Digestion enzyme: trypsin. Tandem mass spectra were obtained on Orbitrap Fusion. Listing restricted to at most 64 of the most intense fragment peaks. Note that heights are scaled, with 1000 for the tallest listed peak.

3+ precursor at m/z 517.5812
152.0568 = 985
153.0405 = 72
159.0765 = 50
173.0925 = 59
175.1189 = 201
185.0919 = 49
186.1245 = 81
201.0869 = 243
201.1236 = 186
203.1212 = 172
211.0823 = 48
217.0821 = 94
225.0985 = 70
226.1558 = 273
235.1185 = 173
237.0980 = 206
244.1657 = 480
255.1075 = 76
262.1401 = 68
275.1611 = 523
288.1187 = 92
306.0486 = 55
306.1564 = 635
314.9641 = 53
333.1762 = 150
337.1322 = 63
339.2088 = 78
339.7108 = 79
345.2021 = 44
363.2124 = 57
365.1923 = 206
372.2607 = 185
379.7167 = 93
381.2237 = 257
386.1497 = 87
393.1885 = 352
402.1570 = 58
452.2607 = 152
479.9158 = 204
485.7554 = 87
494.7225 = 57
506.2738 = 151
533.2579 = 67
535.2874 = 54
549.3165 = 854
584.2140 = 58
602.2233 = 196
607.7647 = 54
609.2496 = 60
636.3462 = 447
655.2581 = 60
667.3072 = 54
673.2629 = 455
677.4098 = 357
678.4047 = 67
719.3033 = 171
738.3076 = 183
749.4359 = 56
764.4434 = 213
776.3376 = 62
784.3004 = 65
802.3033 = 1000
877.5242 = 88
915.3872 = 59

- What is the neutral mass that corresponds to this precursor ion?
  Result 1549.722 Da; calc: (m/z − 1.00728) × 3.

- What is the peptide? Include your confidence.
  M(ox)THSEAELSPAHPK
Probability: 0.99

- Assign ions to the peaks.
  802.3033,b7
549.3165,y5
306.1564,PAH internal
275.1611,y5 2+
244.1657,y2
673.2629,b6
636.3462,y6
393.1885,SPAH internal
226.1558,y2-H2O
381.2237,y3
201.0869,EA internal
237.0980,b4 2+
602.2233,b5
201.1236,LS internal
738.3076,b7-CH4SO
235.1185,HP internal
452.2607,y4
217.0821,SE internal
288.1187,SEA internal
386.1497,b3
225.0985,HS internal
784.3004,b7-H2O
337.1322,b6 2+
655.2581,b6-H2O
173.0925,EA-CO internal
915.3872,b8
584.2140,b5-H2O
363.2124,y3-H2O
749.4359,y7
185.0919,b2-CH4SO

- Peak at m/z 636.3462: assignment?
  Peak m/z 636.3462 -> y6: the last 6 residues (SPAHPK), charge 1+.

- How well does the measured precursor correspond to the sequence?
  The error is +1.5 ppm relative to the theoretical m/z of 517.5804.

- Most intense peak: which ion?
  At m/z 802.3033 the ion is b7, which denotes the first 7 residues (MTHSEAE), charge 1+.

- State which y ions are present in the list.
  y2, y3, y4, y5, y6 and y7.